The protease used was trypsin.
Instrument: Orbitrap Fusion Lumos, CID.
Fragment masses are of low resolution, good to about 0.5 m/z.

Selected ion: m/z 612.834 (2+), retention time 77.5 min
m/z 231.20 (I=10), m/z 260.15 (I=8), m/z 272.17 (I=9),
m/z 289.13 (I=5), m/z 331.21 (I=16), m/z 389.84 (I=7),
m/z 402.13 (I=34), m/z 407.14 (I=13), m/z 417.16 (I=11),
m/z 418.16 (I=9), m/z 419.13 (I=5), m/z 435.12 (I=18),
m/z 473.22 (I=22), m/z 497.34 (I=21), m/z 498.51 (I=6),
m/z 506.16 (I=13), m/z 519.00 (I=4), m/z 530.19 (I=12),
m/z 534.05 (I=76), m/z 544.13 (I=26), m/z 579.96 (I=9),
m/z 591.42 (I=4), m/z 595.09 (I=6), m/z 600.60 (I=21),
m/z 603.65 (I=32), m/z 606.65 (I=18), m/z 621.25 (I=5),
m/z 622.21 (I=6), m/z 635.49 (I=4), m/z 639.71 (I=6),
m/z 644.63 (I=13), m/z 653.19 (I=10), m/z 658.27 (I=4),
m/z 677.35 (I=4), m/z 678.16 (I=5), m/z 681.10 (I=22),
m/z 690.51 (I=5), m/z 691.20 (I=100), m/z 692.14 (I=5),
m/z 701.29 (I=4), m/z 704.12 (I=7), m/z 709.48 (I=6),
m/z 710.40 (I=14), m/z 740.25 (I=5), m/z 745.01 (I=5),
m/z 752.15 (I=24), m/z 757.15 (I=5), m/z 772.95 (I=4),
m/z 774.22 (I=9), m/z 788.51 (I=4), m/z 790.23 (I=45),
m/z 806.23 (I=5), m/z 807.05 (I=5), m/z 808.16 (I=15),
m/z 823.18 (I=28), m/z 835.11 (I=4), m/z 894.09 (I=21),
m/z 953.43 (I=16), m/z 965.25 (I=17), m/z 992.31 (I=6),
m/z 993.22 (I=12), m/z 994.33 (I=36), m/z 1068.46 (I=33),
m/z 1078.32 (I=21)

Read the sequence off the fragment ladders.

The 2+ precursor at m/z 612.834 corresponds to a neutral mass of 1223.653 Da.

The y-ion series, read from the C-terminus, with a start of 19.018 (water plus a proton):
y2 260.15: +241.13 = possibly K/Q + L/I (order not shown)
y4 402.13: +141.98 = a mass that would fit A + A
y5 473.22: +71.09 = A
y6 544.13: +70.91 = A
y7 691.20: +147.07 = F
y8 790.23: +99.03 = V
y9 953.43: +163.20 = Y
y10 1068.46: +115.03 = D
From: last y ion; to: whole peptide (MH+); difference: 156.20 = possibly R, or G + V (order not shown)

b ladder (N-terminus first), start = proton (1.007):
b(n) 435.12: +434.11 = a stretch of undetermined residues
b(n) 534.05: +98.93 = V
b(n) 681.10: +147.05 = F
b(n) 752.15: +71.05 = A
b(n) 823.18: +71.03 = A
b(n) 894.09: +70.91 = A
b(n) 965.25: +71.16 = A
b(n) 1078.32: +113.07 = L/I
From the last b ion to the whole peptide (MH+ - H2O): 128.33 = K/Q

Together the steps give {156.20}DYVFAAAAL(K/Q), with each open stretch written as its mass. L is written for L/I.

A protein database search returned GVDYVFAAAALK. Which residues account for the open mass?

Gap 156.20 -> GV (156.090)
Total: 1223.655 Da calculated, 1223.653 Da from the precursor.

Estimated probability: 99%
Labelled peaks:
260.15: y2
402.13: y4
473.22: y5
544.13: y6
691.20: y7
790.23: y8
953.43: y9
1068.46: y10
435.12: b4
534.05: b5
681.10: b6
752.15: b7
823.18: b8
894.09: b9
965.25: b10
1078.32: b11
506.16: a5
603.65: parent-H2O++
692.14: y7 M+1